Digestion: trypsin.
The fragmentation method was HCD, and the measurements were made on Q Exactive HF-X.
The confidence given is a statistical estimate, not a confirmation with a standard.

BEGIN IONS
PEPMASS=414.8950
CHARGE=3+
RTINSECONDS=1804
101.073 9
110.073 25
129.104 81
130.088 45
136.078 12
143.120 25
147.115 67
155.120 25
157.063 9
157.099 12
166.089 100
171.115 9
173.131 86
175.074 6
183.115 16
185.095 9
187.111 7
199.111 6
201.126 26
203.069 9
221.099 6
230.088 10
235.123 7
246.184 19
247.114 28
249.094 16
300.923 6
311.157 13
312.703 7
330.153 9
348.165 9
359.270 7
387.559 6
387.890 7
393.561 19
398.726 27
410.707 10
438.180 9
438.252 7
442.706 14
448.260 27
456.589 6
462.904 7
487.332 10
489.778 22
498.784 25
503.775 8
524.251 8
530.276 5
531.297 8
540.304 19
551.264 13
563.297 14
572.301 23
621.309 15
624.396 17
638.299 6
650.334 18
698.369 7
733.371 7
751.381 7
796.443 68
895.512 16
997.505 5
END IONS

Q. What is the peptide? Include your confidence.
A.
#1 VM[Oxidation]TVGDHQLVK (prob. 99%)

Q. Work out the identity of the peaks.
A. 101.073 immonium Q; 110.073 immonium H; 129.104 y1-H2O; 130.088 y1-NH3; 147.115 y1; 183.115 b2-CH4SO; 246.184 y2; 247.114 b2; 312.703 y5²⁺; 330.153 b3-H2O; 348.165 b3; 359.270 y3; 393.561 precursor-CH4SO³⁺; 398.726 y7²⁺; 438.180 int GDHQ; 442.706 b8²⁺; 448.260 y8²⁺; 487.332 y4; 489.778 y9-H2O²⁺; 498.784 y9²⁺; 540.304 y10-CH4SO²⁺; 563.297 y10-H2O²⁺; 572.301 y10²⁺; 624.396 y5; 796.443 y7; 895.512 y8

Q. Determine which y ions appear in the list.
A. y1, y2, y3, y4, y5, y7, y8, y9 and y10.

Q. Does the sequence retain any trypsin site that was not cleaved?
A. No.

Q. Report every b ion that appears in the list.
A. b2, b3 and b8.

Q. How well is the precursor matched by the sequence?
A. We calculate m/z 414.8885, so the error is +15.6 ppm.